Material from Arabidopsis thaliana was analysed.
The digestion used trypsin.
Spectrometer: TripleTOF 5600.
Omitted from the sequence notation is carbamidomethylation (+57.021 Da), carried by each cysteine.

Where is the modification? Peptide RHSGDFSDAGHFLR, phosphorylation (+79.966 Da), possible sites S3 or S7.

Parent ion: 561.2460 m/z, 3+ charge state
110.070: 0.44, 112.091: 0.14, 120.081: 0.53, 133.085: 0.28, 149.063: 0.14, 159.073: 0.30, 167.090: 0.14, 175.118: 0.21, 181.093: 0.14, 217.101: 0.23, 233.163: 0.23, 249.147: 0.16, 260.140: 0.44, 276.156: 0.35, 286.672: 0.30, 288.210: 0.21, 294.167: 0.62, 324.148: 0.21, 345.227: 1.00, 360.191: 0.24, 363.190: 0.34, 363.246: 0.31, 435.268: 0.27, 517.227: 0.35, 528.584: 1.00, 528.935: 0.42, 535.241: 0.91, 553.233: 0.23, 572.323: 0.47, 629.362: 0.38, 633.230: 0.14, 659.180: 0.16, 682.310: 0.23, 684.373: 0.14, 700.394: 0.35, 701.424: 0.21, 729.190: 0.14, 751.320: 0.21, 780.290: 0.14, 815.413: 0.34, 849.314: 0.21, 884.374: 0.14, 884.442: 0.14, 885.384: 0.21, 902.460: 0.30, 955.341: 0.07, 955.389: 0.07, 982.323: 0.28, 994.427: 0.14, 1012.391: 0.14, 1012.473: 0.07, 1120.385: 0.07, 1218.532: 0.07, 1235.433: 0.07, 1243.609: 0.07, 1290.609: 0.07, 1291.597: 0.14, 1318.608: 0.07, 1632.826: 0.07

b6 at 780.290 and y8 at 902.460: consistent with S3, not with S7. Position of the modification: S3. Written out: RHS[Phospho]GDFSDAGHFLR.

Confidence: 99%
Fragment assignments:
m/z 110.07: imm(H)
m/z 120.08: imm(F)
m/z 175.12: y1
m/z 276.16: b2-H2O
m/z 286.67: y4(2+)
m/z 294.17: b2
m/z 363.19: b3-H3PO4
m/z 435.27: y3
m/z 528.58: prec-H3PO4(3+)
m/z 535.24: b5-H3PO4
m/z 572.32: y4
m/z 629.36: y5
m/z 682.31: b6-H3PO4
m/z 700.39: y6
m/z 780.29: b6
m/z 815.41: y7
m/z 849.31: b7-H2O
m/z 884.37: b8-H3PO4
m/z 884.44: y8-H2O
m/z 902.46: y8
m/z 955.39: b9-H3PO4
m/z 982.32: b8
m/z 1290.61: y12-H3PO4